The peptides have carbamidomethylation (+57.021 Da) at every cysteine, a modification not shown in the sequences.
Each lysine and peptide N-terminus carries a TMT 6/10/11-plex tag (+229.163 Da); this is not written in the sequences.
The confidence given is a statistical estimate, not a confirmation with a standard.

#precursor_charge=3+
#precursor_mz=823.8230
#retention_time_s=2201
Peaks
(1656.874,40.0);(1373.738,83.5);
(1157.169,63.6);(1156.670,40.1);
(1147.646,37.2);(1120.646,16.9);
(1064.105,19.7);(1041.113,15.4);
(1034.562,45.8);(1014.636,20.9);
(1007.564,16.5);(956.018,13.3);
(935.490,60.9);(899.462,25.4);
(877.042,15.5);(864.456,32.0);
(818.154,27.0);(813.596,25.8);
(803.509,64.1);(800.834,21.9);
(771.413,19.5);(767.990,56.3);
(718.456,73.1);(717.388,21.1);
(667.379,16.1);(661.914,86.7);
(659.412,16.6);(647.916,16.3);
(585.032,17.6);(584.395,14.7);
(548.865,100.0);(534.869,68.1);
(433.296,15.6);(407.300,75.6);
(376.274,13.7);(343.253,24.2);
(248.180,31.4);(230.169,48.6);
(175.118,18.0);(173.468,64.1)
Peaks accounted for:
175.118	y(1)
717.388	y(6)
864.456	y(7)
935.490	y(8)
1034.562	y(9)
1147.646	y(10)
1373.738	y(12)
1656.874	y(14)
1007.564	y(15)(2+)
1064.105	y(16)(2+)
343.253	b(1)
813.596	b(3)
407.300	b(3)(2+)
548.865	b(5)(2+)
661.914	b(7)(2+)
718.456	b(8)(2+)
767.990	b(9)(2+)
803.509	b(10)(2+)
877.042	b(11)(2+)
1041.113	b(14)(2+)
771.413	y(13)-H2O(2+)
818.154	prec-NH3(3+)
230.169	cleaved tag
Suggested sequence: LLKPWPELVAFAQELTR
Conf.: almost certain
PTMs: only the fixed ones; Matched intensity: 68%; Bond coverage: 11 of 16; Protein's organism: Chaetomium thermophilum; Measured neutral mass: 2468.447 Da

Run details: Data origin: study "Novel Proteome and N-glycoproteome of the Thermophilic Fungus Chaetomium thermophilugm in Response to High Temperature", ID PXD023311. The sample derives from Thermochaetoides thermophila. Experimental condition: strain: CGMCC 3.17990; material: mycelium; medium: CCM medium; time: 3 days growth; temperature: 30, 50 and 55 °C mixed in one TMT set; fraction: 16. The digesting enzyme was trypsin. Precursors were fragmented using HCD; instrument: Q Exactive Plus.